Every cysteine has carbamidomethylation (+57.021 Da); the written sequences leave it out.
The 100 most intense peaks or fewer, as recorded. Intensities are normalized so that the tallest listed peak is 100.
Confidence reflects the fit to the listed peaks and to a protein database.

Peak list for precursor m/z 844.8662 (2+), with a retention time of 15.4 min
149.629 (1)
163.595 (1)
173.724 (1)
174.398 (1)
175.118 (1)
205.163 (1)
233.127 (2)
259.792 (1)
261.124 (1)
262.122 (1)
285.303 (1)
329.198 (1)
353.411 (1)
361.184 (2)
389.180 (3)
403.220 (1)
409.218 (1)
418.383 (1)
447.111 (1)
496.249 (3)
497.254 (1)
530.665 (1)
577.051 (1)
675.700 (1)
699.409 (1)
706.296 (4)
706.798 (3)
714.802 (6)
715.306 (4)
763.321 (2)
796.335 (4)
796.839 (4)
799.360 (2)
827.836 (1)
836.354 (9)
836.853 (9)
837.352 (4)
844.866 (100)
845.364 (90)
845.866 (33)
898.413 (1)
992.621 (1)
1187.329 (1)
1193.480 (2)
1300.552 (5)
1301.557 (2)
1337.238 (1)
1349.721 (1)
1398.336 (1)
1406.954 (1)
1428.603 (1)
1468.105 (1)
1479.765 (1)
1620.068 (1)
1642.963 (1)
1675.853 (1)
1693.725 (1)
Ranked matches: {"PYQCNQCNKSFSR": "99%"}
Mods: only the fixed ones
Formula: C69H105N23O23S2
Calculated monoisotopic mass: 1687.7195 Da
Matched intensity: 89%
Backbone bonds with an ion: 7 of 12
Order not fixed by the main ion series: C4-Q6, C7-K9, F11-S12
Ion assignments:
175.118 → y1
409.218 → y3
496.249 → y4
898.413 → y7
1300.552 → y10
1428.603 → y11
714.802 → y11²⁺
796.335 → y12²⁺
261.124 → b2
389.180 → b3
1193.480 → b9
706.296 → y11-NH3²⁺
233.127 → a2
361.184 → a3
836.354 → prec-NH3²⁺
844.866 → prec²⁺
497.254 → y4 M+1
706.798 → y11-NH3²⁺ M+1
715.306 → y11²⁺ M+1
796.839 → y12²⁺ M+1
836.853 → prec-NH3²⁺ M+1
837.352 → prec-NH3²⁺ M+2
845.364 → prec²⁺ M+1
845.866 → prec²⁺ M+2
1301.557 → y10 M+1

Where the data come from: The sample: run type: standard. Ions fragmented via HCD. Sample: chemically synthesised peptides.